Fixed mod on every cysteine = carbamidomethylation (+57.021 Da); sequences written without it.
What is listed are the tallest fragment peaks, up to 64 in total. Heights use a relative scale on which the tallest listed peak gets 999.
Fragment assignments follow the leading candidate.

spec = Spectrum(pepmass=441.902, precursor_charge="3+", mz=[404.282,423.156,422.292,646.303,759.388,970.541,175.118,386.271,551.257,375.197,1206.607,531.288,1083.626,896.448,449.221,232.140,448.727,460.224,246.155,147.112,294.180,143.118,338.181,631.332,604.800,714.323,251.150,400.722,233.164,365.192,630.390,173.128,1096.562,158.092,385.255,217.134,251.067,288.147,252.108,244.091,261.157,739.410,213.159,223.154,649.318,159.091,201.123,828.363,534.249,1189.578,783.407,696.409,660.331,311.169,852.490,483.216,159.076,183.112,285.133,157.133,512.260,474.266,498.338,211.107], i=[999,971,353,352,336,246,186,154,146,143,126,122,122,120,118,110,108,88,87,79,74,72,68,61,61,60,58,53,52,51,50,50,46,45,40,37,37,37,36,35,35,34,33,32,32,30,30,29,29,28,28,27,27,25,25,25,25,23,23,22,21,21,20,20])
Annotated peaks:
175.118 → y1 +R
232.140 → y2 +G
460.224 → y4 +NN
646.303 → y5 +W
759.388 → y6 +L
896.448 → y7 +H
448.727 → y7^2+
1096.562 → y9 +SL
158.092 → y1-17
1206.607 → y10-18
211.107 → b2-17
338.181 → internal SLH
159.091 → immonium W
Possible identities:
1) VQSLHLWNNGR, 99%
Chemical formula: C58H90N20O16
Calculated mass: 1322.6844 Da
Explained intensity: 25%
Bond coverage: 7 of 10
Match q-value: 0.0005

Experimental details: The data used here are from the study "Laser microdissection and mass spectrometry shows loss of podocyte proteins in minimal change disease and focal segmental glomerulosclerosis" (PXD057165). Sampled organism(s): Homo sapiens. The sample: material: kidney glomeruli (laser-microdissected, FFPE biopsy); clinical group: membranous nephropathy. The enzyme used for digestion was trypsin. The mass spectrometer was Q Exactive.